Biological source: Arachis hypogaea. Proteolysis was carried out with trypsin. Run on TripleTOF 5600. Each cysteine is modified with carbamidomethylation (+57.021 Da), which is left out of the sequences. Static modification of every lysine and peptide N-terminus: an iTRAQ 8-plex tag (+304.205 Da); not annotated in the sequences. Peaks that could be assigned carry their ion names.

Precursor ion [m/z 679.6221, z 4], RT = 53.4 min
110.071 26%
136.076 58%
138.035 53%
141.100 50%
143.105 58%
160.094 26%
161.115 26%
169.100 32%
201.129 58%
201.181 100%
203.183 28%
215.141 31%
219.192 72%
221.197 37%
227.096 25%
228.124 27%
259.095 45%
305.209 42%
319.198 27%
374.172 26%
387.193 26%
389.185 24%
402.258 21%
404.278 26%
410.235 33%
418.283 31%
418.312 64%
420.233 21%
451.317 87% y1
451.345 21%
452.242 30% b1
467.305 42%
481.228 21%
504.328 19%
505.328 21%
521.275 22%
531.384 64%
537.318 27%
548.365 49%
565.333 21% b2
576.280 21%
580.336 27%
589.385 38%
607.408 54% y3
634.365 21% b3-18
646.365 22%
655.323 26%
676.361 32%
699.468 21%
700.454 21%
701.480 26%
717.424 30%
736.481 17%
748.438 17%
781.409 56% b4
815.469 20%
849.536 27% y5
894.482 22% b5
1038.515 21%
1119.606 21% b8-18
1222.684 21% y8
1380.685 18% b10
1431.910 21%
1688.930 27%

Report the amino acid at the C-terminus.
K, that is, lysine.

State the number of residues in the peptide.
19 residues.

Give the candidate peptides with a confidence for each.
M(+15.99)LSEIGSVENIPEFIEGVK (near certain)

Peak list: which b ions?
b1, b2, b4, b5 and b10.